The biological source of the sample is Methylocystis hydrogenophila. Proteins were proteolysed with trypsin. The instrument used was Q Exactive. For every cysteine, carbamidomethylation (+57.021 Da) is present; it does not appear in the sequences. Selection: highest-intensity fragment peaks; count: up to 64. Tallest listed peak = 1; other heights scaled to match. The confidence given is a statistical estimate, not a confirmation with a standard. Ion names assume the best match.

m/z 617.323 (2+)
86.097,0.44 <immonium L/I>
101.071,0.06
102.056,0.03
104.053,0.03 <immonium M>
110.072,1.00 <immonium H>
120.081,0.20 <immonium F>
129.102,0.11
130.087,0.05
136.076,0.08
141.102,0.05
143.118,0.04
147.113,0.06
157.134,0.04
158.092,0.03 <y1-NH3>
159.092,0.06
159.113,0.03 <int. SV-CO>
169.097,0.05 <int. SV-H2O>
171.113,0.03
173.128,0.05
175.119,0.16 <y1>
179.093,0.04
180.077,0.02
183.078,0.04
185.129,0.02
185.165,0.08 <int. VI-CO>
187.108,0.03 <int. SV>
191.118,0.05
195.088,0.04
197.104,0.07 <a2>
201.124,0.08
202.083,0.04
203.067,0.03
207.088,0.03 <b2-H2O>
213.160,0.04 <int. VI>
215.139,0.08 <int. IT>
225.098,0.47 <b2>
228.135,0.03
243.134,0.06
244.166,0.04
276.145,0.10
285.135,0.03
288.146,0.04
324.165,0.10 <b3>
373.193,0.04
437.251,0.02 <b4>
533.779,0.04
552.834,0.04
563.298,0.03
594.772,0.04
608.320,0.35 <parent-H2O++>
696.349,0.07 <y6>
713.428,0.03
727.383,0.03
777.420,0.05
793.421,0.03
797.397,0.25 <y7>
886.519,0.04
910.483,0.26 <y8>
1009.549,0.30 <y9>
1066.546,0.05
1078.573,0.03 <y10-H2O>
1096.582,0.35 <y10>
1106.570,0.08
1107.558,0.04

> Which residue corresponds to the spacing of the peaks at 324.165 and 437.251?
The gap equals 113.086 and corresponds to leucine or isoleucine (L/I), which has a residue mass of 113.084.

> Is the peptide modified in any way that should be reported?
None.

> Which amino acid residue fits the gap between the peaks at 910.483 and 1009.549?
The gap is 99.066, which matches valine (V), residue mass 99.068.

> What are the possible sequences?
* HSVITSMFGVR (prob. 99%)

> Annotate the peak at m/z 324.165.
The m/z 324.165 peak is b3, meaning the first 3 residues (HSV), charge 1+.

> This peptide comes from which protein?
Sulfate adenylyltransferase subunit 1 (cysN, A0A9W6GRI5, Methylocystis echinoides), residues 147 to 157; it is shared, with other genes numbering 1.